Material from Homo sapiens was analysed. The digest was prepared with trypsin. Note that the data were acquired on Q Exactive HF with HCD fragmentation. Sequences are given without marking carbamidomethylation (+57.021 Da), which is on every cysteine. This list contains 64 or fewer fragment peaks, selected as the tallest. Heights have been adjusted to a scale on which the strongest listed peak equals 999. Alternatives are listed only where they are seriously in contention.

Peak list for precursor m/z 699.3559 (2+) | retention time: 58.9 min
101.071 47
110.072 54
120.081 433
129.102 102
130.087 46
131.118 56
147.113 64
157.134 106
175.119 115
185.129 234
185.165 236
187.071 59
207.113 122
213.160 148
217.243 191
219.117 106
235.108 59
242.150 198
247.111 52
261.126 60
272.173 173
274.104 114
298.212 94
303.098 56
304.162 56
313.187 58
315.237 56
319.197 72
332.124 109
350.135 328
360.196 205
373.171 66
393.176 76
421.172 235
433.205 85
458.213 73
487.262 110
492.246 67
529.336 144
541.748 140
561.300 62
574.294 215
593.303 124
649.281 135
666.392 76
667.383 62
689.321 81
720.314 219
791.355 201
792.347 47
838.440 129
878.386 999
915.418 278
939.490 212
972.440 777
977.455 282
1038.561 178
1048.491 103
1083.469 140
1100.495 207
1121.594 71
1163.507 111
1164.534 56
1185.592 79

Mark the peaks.
y4 487.262; y5 +S 574.294; y6 +D 689.321; y8 +PE 915.418; y8²⁺ 458.213; y9 +G 972.440; y10 +Q 1100.495; b2 +LA 185.129; b3 +I 298.212; y10-NH3 1083.469; y10-H2O²⁺ 541.748; a2 157.134; int. AIQ 313.187; imm(Q) 101.071

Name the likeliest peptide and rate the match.
LAIQGPEDSPSRQ - near certain, 99%

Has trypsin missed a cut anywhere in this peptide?
Cleavage was missed after R12, for a total of 1.